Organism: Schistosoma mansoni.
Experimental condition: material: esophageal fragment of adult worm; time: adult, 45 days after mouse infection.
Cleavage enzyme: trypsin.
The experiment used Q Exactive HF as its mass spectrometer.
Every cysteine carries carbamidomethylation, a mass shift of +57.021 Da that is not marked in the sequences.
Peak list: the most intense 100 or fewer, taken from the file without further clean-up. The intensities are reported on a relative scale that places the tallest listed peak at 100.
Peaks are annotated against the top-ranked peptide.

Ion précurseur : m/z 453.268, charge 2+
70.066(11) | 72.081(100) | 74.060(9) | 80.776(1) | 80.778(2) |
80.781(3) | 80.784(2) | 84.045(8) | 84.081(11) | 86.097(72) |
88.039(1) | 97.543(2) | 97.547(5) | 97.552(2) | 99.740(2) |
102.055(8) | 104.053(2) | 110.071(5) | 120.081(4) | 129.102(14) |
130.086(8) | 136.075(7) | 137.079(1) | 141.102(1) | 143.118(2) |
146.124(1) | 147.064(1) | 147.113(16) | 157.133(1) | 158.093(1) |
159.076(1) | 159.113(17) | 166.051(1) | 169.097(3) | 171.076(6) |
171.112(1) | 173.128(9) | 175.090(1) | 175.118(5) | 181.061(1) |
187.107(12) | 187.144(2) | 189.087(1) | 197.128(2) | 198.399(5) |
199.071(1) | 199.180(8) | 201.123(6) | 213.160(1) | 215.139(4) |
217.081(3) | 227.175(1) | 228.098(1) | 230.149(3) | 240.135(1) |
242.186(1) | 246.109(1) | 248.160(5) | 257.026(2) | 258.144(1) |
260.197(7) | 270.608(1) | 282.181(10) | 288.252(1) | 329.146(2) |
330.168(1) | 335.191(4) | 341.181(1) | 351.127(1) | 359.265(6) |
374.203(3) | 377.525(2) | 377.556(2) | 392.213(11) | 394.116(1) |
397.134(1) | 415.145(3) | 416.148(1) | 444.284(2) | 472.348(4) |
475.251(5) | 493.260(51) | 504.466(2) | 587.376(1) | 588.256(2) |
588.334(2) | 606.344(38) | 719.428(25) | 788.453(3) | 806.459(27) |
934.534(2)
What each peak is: 72.081 (immonium V), 74.060 (immonium T), 84.081 (immonium K-NH3), 86.097 (immonium L/I), 129.102 (y1-H2O), 130.086 (y1-NH3), 147.113 (y1), 159.076 (internal TG), 159.113 (a2), 169.097 (b2-H2O), 171.076 (internal ST-H2O), 173.128 (internal SL-CO), 187.107 (b2), 187.144 (internal LT-CO), 189.087 (internal ST), 197.128 (internal LT-H2O), 199.180 (internal LL-CO), 201.123 (internal SL), 215.139 (internal LT), 227.175 (internal LL), 228.098 (internal TGS-H2O), 230.149 (y2-H2O), 246.109 (internal TGS), 248.160 (y2), 282.181 (b3-H2O), 335.191 (y3), 374.203 (y4-H2O), 392.213 (y4), 475.251 (y5-H2O), 493.260 (y5), 588.334 (y6-H2O), 606.344 (y6), 719.428 (y7), 788.453 (y8-H2O), 806.459 (y8)
Suggested sequence: VSLLTGSTK (0.99)
Modifications: none
Molecular formula: C39H72N10O14
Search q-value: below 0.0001
Source protein: Titin (A0A5K4F423)
Residues: 6385-6393
Neutral mass: 904.521 Da